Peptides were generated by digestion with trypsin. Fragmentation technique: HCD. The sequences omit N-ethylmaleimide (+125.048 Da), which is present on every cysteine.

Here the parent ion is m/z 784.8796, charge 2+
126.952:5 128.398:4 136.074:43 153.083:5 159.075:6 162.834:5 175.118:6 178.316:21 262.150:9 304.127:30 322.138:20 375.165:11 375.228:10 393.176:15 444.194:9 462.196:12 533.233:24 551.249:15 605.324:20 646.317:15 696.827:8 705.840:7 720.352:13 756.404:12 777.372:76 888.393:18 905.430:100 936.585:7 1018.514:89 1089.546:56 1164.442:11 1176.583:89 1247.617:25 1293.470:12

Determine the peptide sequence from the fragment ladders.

The precursor is at m/z 784.8796, its charge is 2+, and its neutral mass is 1567.745 Da.

y series, reading in from the C-terminus, initial value water plus a proton (19.018):
y1 175.118: +156.100 = R
y2 262.150: +87.032 = S
y(n) 605.324: +343.174 = a gap that this step does not resolve
y(n) 720.352: +115.028 = D
y(n) 777.372: +57.020 = G
y(n) 905.430: +128.058 = Q
y(n) 1018.514: +113.084 = L/I
y(n) 1089.546: +71.032 = A
y(n) 1176.583: +87.037 = S
y(n) 1247.617: +71.034 = A
Gap from the last y ion to MH+: 321.13 = a gap that this step does not resolve

Beginning at a proton (1.007), read the b ions from the N-terminus:
b2 159.075: +158.068 = a gap consistent with A + S, or G + T
b3 322.138: +163.063 = Y
b4 393.176: +71.038 = A
b6 551.249: +158.073 = a gap consistent with A + S, or G + T

Result: {158.068}YASALQGD{343.174}SR, incomplete where a mass is shown. Each L may be isoleucine.

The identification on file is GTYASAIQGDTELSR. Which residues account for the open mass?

The gap of 158.068 is GT, calculated 158.069.
The gap of 343.174 is TEL, calculated 343.174.
The peptide's calculated mass is 1567.748 Da.

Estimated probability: 0.99
Peak annotations:
y8 905.43
y9 1018.51
y11 1176.58
y7 777.37
y10 1089.55
immonium Y 136.07
b3-H2O 304.13
y12 1247.62
b6-H2O 533.23
y5 605.32
b3 322.14
b4 393.18
b7-H2O 646.32
b6 551.25
y6 720.35
b5-H2O 462.20
b4-H2O 375.17
y2 262.15
y13 2+ 705.84
y1 175.12
b2 159.08